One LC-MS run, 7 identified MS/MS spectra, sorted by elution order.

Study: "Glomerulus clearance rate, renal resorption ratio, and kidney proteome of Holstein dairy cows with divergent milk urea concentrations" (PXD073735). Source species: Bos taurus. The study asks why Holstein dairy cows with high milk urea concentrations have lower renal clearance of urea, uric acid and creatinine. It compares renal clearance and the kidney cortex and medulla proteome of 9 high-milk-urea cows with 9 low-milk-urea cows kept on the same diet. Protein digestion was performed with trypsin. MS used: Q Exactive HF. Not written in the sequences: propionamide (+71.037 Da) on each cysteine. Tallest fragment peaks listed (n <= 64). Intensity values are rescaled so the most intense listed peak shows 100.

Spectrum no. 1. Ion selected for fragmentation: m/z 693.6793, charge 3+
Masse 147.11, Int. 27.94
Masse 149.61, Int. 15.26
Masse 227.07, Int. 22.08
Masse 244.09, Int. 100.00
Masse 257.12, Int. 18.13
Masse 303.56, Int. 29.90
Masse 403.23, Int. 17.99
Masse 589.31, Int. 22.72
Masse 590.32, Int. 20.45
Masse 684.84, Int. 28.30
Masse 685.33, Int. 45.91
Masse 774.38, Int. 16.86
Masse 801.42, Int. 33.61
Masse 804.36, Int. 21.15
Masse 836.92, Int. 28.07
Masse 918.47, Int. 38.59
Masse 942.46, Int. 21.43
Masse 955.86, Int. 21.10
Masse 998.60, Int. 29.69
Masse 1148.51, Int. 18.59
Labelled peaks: 147.11 (y1), 403.23 (y3), 589.31 (y4), 801.42 (y13^2+), 836.92 (y14^2+), 918.47 (y15^2+), 244.09 (b2), 227.07 (b2-NH3), 257.12 (internal QQ)
Top hit: DQYATNLKEENAIWQQK, probable, 90%
Elemental formula: C91H139N25O31 | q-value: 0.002

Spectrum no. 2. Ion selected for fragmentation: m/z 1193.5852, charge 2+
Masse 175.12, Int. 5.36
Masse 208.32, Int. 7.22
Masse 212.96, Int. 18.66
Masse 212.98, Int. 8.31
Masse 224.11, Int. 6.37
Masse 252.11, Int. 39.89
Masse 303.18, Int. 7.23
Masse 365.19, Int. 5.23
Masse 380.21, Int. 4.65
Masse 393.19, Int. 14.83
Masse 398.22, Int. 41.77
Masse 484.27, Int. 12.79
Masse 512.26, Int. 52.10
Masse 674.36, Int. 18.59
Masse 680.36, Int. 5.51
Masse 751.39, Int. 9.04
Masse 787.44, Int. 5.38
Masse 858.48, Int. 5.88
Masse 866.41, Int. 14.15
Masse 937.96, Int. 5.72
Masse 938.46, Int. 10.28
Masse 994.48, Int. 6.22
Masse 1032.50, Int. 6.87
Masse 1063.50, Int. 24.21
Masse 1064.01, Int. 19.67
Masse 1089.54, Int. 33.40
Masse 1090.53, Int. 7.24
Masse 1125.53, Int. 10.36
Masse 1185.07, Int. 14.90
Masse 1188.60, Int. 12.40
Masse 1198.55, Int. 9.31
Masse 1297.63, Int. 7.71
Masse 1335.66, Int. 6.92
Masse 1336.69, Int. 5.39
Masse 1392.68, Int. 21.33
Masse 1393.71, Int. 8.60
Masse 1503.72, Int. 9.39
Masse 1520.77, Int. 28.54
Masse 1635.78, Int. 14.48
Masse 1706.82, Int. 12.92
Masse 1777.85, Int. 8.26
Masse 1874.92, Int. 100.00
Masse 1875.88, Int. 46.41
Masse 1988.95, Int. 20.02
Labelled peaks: 175.12 (y1), 303.18 (y2), 674.36 (y6), 787.44 (y7), 858.48 (y8), 1089.54 (y10), 1188.60 (y11), 1335.66 (y12), 1392.68 (y13), 1520.77 (y14), 1635.78 (y15), 1706.82 (y16), 1777.85 (y17), 1874.92 (y18), 937.96 (y18^2+), 1988.95 (y19), 1063.50 (y20^2+), 398.22 (b3), 512.26 (b4), 680.36 (b6), 751.39 (b7), 866.41 (b8), 994.48 (b9), 1198.55 (b11), 1297.63 (b12), 1503.72 (y14-NH3), 380.21 (b3-H2O), 484.27 (a4), 1185.07 (prec-NH3^2+), 224.11 (internal HN-CO), 252.11 (internal HN), 365.19 (internal LHN), 938.46 (y18^2+ M+1)
Top hit: FLHNPAADQGFVGCALGSNIQR, secure, 99%
Elemental formula: C104H160N32O31S | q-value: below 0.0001

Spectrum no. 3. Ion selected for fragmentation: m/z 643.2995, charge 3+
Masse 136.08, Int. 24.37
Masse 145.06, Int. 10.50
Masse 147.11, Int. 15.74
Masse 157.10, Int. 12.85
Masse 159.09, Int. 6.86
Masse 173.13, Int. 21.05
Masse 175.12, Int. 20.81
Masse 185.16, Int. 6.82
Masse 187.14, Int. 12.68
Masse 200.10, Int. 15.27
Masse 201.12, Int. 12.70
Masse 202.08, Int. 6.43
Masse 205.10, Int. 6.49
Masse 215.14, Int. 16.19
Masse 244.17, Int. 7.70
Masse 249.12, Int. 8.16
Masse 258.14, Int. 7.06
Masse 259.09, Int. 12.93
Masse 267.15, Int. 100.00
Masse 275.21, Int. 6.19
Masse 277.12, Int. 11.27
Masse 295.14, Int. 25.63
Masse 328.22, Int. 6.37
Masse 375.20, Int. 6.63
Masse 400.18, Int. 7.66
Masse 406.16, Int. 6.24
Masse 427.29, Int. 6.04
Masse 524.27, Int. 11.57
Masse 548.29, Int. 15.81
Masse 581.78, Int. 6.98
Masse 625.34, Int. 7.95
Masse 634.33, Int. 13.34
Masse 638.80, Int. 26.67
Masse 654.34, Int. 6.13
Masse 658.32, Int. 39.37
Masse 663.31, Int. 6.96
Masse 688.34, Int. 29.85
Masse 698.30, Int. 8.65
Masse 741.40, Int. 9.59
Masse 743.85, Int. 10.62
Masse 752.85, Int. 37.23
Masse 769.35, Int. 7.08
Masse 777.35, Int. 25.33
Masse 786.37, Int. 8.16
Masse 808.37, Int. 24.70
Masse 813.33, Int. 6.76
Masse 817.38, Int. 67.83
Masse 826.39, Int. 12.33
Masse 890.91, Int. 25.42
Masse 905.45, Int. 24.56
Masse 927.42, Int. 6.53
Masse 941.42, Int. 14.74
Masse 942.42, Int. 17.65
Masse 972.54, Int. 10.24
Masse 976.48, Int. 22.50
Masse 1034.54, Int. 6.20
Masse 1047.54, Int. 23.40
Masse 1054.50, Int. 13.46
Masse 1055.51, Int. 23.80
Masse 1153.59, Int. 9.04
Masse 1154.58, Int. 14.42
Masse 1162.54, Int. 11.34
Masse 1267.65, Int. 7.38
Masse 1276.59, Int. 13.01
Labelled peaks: 175.12 (y1), 548.29 (y4), 663.31 (y5), 777.35 (y6), 905.45 (y7), 976.48 (y8), 1047.54 (y9), 524.27 (y9^2+), 1162.54 (y10), 581.78 (y10^2+), 1276.59 (y11), 638.80 (y11^2+), 688.34 (y12^2+), 752.85 (y13^2+), 817.38 (y14^2+), 890.91 (y15^2+), 295.14 (b2), 743.85 (y13-H2O^2+), 808.37 (y14-H2O^2+), 267.15 (a2), 249.12 (internal FE-CO), 259.09 (internal EE), 277.12 (internal FE), 400.18 (internal VNDA), 406.16 (internal FEE)
Top hit: FFEEVNDAAKNDMLER, secure, 99%
Elemental formula: C83H126N22O29S | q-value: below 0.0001

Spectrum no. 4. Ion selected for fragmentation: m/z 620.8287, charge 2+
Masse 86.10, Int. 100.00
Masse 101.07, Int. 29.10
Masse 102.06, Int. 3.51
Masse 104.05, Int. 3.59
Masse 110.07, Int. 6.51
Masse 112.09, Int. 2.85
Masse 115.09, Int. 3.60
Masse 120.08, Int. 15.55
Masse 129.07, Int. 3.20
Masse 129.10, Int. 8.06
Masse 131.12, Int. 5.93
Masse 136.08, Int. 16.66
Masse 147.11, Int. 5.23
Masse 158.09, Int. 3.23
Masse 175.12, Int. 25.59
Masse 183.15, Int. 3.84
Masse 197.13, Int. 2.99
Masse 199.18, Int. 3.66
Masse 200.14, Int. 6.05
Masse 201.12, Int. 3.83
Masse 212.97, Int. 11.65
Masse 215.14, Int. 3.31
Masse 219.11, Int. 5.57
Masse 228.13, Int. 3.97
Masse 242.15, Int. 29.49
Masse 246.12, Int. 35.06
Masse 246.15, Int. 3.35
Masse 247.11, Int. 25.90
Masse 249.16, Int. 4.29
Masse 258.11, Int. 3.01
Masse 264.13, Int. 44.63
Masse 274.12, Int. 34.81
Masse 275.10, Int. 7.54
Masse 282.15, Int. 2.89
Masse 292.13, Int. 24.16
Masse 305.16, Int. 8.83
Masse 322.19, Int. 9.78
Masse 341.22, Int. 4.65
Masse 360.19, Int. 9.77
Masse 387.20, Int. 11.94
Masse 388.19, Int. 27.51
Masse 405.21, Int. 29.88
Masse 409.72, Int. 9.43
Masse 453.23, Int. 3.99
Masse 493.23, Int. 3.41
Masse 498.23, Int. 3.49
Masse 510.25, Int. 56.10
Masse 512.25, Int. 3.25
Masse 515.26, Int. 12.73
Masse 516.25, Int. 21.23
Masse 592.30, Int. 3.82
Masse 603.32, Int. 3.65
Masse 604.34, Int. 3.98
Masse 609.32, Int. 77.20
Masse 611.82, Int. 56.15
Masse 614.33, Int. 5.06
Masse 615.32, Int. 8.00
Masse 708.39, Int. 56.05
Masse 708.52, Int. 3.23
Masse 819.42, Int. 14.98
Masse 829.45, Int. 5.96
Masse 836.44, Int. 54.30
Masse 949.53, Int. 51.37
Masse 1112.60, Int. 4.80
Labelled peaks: 175.12 (y1), 322.19 (y2), 453.23 (y3), 510.25 (y4), 609.32 (y5), 305.16 (y5^2+), 708.39 (y6), 836.44 (y7), 949.53 (y8), 1112.60 (y9), 292.13 (b2), 405.21 (b3), 158.09 (y1-NH3), 493.23 (y4-NH3), 592.30 (y5-NH3), 819.42 (y7-NH3), 274.12 (b2-H2O), 275.10 (b2-NH3), 387.20 (b3-H2O), 388.19 (b3-NH3), 515.26 (b4-H2O), 516.25 (b4-NH3), 614.33 (b5-H2O), 101.07 (a1), 264.13 (a2), 611.82 (prec-H2O^2+), 200.14 (internal QV-CO), 228.13 (internal QV), 242.15 (internal LQ), 341.22 (internal LQV), 86.10 (imm(L/I)), 104.05 (imm(M)), 112.09 (imm(R-NH3)), 120.08 (imm(F)), 136.08 (imm(Y))
Top hit: QYLQVVGMFR, secure, 99%
Elemental formula: C57H89N15O14S | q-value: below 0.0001

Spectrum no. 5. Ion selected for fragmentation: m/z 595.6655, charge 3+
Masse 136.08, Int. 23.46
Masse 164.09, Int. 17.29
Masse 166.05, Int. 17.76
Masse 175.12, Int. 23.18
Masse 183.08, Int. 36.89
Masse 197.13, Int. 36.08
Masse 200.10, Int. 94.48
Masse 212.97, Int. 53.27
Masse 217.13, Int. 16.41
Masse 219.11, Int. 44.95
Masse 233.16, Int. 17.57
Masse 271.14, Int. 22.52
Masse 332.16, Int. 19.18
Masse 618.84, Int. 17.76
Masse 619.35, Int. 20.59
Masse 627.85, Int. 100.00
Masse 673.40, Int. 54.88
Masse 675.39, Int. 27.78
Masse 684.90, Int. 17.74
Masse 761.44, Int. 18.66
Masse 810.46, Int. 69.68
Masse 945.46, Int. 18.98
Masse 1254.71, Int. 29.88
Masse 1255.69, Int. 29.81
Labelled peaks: 175.12 (y1), 673.40 (y6), 810.46 (y7), 1254.71 (y11), 627.85 (y11^2+), 200.10 (b2), 271.14 (b3), 618.84 (y11-H2O^2+), 675.39 (y12-H2O^2+), 183.08 (b2-NH3), 219.11 (internal AF)
Top hit: AQAFLPFSIHSIVQAR, probable, 90%
Elemental formula: C83H129N23O21 | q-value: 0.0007

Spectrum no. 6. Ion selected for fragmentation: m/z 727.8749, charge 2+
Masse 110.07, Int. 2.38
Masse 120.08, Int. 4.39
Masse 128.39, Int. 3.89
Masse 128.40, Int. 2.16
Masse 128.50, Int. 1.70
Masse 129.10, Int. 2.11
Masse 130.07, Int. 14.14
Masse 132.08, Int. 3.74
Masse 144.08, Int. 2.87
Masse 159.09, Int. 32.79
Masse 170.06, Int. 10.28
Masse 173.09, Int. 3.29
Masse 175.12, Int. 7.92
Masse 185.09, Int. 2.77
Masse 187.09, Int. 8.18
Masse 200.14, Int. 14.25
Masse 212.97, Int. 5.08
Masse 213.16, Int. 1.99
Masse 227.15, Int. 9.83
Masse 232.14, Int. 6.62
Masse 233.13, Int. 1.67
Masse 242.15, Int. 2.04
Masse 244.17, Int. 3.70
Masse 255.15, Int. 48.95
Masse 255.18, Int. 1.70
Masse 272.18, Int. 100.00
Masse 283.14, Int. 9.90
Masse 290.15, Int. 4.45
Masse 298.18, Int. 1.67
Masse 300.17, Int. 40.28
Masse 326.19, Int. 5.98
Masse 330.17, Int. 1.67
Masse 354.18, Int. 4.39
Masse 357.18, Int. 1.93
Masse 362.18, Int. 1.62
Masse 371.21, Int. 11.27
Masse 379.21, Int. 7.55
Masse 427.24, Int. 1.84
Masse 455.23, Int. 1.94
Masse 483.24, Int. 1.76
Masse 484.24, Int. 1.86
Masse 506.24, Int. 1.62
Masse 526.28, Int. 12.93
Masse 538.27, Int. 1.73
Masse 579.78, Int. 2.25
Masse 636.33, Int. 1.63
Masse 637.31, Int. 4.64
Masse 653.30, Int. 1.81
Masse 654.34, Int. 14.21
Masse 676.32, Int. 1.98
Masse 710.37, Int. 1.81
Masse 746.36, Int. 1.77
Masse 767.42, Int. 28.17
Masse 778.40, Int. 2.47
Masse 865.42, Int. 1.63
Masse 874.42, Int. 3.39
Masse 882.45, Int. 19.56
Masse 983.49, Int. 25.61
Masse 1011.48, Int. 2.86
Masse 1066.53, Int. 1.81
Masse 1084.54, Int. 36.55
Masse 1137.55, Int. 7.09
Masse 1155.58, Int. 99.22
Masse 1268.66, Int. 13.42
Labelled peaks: 175.12 (y1), 232.14 (y2), 379.21 (y3), 526.28 (y4), 654.34 (y5), 767.42 (y6), 882.45 (y7), 983.49 (y8), 1084.54 (y9), 1155.58 (y10), 1268.66 (y11), 300.17 (b2), 371.21 (b3), 362.18 (y3-NH3), 637.31 (y5-NH3), 865.42 (y7-NH3), 483.24 (y8-H2O^2+), 1066.53 (y9-H2O), 272.18 (a2), 173.09 (internal AT), 242.15 (internal LQ), 330.17 (internal TDL), 357.18 (internal DLQ), 120.08 (imm(F)), 159.09 (imm(W))
Top hit: WLATTDLQFFGR, secure, 99%
Elemental formula: C69H99N17O18 | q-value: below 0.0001

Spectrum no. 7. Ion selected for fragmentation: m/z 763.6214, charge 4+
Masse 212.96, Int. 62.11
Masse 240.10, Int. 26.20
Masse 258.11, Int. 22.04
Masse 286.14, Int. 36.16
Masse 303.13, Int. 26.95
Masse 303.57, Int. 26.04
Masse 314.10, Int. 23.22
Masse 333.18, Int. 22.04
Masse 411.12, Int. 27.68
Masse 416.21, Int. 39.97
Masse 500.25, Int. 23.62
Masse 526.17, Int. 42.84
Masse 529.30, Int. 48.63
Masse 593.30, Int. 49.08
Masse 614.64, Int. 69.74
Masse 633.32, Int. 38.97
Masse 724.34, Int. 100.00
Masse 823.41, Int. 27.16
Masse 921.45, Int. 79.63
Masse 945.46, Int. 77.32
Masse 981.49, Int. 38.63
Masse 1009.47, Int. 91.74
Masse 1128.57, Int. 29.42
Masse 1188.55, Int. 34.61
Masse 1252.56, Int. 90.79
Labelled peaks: 333.18 (y3), 593.30 (y5), 724.34 (y6), 823.41 (y7), 1009.47 (y9), 1252.56 (y11), 303.13 (b3), 416.21 (b4), 529.30 (b5), 240.10 (internal EQ-H2O), 258.11 (internal EQ), 286.14 (internal GEV)
Top hit: STNLLAAETASLEEQLQGWGEVMLM[Oxidation]ADK, probable, 90%
Elemental formula: C130H211N33O47S2 | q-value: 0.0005